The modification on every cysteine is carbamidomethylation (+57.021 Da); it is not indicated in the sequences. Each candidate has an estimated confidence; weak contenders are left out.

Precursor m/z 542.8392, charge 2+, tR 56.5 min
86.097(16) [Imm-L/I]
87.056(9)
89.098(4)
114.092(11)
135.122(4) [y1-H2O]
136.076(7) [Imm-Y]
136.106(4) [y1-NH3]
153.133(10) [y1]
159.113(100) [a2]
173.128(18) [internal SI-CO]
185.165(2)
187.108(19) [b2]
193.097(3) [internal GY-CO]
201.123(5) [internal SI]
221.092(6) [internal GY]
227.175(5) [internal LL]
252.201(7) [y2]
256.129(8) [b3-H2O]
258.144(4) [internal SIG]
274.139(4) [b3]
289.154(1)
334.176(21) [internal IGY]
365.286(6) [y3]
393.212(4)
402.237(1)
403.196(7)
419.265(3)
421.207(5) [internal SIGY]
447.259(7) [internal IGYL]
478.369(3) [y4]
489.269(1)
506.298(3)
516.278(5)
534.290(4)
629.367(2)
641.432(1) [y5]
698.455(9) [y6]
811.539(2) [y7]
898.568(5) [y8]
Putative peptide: SVSIGYLLVK[Label:13C(6)], secure, 99%
PTMs: a heavy SILAC label on K10
Molecular formula: C45[13C]6H87N11O14
Error: +0.3 ppm
Matched intensity: 83%
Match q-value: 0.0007
Protein: Collagen alpha-2(IV) chain (COL4A2, P08572)
Protein positions: 1485-1494
Organism: Homo sapiens

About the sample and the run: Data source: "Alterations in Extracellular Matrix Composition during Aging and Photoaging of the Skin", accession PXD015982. Derived from Homo sapiens. The sample: material: skin, forearm (sun-exposed). Peptides were generated by digestion with trypsin. Instrument = LTQ Orbitrap Velos.